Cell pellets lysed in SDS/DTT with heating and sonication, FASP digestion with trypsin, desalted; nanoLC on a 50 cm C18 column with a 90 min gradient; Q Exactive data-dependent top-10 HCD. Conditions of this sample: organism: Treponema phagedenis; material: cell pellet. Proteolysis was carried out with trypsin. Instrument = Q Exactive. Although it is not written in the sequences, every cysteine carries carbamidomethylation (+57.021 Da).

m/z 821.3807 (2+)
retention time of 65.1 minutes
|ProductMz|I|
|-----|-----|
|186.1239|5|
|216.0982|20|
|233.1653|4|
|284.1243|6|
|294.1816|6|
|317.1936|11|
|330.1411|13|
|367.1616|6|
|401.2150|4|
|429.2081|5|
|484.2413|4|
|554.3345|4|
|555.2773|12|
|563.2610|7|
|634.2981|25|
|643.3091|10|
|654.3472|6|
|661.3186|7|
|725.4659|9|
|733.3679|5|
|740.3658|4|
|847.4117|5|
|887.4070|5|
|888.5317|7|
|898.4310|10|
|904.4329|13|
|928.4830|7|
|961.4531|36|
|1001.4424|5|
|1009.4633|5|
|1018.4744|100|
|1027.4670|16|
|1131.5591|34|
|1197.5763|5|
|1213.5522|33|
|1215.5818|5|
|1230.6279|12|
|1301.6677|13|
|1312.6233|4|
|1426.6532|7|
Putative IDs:
- SQNVWENDDFIFK, very high
PTMs: none | Molecular formula: C75H104N18O24 | Error: -0.1 ppm | Explained intensity: 26% | Backbone bonds with an ion: 7 of 12 | Source protein: Leucine-rich repeat domain-containing protein (FUT82_03380, A0A0B7GWD2) | Location: 2-14 | Measured neutral mass: 1640.747 Da | Order not shown by the fragments: S1-Q2, N7-D9, F10-I11, F12-K13
Fragment ions: 294.1816: y2, 554.3345: y4, 898.4310: y7, 1027.4670: y8, 1213.5522: y9, 1312.6233: y10, 1426.6532: y11, 216.0982: b2, 330.1411: b3, 429.2081: b4, 1009.4633: y8-H2O, 401.2150: a4